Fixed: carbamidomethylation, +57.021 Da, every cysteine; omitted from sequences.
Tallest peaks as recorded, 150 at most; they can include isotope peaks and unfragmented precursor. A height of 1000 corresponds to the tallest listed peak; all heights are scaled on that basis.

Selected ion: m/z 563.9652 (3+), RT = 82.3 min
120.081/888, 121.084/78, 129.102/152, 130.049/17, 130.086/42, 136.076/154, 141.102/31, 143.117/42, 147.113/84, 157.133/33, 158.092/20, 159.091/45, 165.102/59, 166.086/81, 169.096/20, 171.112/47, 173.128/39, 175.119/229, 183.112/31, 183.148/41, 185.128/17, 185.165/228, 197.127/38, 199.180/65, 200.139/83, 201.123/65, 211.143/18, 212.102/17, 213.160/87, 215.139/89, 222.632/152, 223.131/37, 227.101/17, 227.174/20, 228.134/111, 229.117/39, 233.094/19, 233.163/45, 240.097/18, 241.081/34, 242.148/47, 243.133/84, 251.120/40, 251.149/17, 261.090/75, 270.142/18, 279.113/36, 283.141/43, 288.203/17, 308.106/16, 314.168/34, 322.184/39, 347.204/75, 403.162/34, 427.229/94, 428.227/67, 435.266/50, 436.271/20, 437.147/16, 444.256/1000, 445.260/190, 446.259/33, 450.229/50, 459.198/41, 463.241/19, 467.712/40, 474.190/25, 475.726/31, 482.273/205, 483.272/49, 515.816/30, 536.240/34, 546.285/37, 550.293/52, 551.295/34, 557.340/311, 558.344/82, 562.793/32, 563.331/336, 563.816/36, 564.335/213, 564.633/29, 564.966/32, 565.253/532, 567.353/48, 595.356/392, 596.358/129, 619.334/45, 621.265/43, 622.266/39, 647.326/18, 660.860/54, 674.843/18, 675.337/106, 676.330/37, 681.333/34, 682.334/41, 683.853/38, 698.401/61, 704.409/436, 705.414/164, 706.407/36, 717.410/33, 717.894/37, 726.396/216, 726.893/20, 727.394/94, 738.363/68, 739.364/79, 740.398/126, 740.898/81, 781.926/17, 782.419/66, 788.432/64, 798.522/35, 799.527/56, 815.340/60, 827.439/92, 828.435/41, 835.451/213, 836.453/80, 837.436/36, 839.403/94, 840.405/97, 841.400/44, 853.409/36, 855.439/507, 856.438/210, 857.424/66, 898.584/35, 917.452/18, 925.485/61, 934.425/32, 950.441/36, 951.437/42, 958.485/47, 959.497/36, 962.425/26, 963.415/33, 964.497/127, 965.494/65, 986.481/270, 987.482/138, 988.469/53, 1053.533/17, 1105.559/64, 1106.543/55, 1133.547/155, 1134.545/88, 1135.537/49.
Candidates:
  RVPELMEMFLPATR	confident
Chemical formula: C75H124N20O20S2 | Calculated monoisotopic mass: 1688.8742 Da | Cleavages seen: 9 of 13 | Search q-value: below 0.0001 | Measured neutral mass: 1688.874 Da | Residues whose order the peaks leave open: R1-E4, A12-T13
Annotated peaks:
- y1+ +R, 175.119
- y3+ +AT, 347.204
- y4+ +P, 444.256
- y4++, 222.632
- y5+ +L, 557.340
- y6+ +F, 704.409
- y7+ +M, 835.451
- y8+ +E, 964.497
- b4+, 482.273
- b5+ +L, 595.356
- b6+ +M, 726.396
- b7+ +E, 855.439
- b8+ +M, 986.481
- b9+ +F, 1133.547
- y1-NH3+, 158.092
- y3-H2O++, 165.102
- y4-NH3+, 427.229
- b2-NH3++, 120.081
- b7-H2O+, 837.436
- a6+, 698.401
- a7+, 827.439
- a8+, 958.485
- a9+, 1105.559
- PA-CO internal, 141.102
- PA internal, 169.096
- LP-CO internal, 183.148
- VP internal, 197.127
- LP internal, 211.143
- EL-CO internal, 215.139
- PE internal, 227.101
- ME-CO internal, 233.094
- EL internal, 243.133
- MF-CO internal, 251.120
- ME internal, 261.090
- MF internal, 279.113
- y4++ isotope, 223.131
- y4+ isotope, 445.260
- y4+ 2nd isotope, 446.259
- b4+ isotope, 483.272
- y5+ isotope, 558.344
- b5+ isotope, 596.358
- y6+ isotope, 705.414
- b6+ isotope, 727.394
- y7+ isotope, 836.453
- b7+ isotope, 856.438
- a8+ isotope, 959.497
- y8+ isotope, 965.494
- b8+ isotope, 987.482
- b9+ isotope, 1134.545

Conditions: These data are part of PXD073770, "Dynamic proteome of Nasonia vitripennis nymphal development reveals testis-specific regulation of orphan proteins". Organism of origin: Nasonia vitripennis. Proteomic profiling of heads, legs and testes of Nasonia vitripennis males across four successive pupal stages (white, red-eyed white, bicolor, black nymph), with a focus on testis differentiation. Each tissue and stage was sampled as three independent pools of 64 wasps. Digestion was done with trypsin. Run on Q Exactive HF.